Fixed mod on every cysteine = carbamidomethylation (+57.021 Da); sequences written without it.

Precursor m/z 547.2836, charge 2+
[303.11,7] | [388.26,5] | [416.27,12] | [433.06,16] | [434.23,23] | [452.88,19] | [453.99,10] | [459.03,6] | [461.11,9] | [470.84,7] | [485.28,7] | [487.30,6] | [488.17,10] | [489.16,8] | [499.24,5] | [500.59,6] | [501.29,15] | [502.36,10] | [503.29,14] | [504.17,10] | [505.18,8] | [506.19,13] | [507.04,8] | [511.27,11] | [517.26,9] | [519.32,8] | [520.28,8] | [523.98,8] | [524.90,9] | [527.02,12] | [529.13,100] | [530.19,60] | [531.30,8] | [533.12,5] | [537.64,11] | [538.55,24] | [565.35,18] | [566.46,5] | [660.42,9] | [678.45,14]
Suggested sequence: [+42.0106]-MEILMTVSK
P(correct): 95%
Runners-up: none
Molecular formula: C47H84N10O15S2
Calculated mass: 1092.5559 Da
Precursor error: -3.0 ppm
Share of listed intensity explained: 42%
Bonds covered: 4 of 8
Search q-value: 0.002
Source protein: Ubiquitin carboxyl-terminal hydrolase 12 (Usp12, Q9D9M2)
Protein positions: 1-9
Organism: Mus musculus
Peak assignments: b2 (303.11); a3 (388.26); b3 (416.27); y4 (434.23); b4-H2O (511.27); b4 (529.13); precursor-H2O++ (538.55); y5 (565.35); y5 13C (566.46); b5 or y6-H2O (660.42); y6 (678.45)

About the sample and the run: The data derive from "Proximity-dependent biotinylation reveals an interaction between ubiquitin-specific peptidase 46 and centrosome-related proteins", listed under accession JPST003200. The sample is from Mus musculus. Sample conditions: strain: Neuro2a; material: cells; treatment: biotin; extract: streptavidin pull-down, SDS-PAGE gel slice, in-gel trypsin digest; method: nanoLC C18, LTQ-Orbitrap Velos Pro, data-dependent CID. Digestion: trypsin. Fragment tolerance: 0.5 m/z.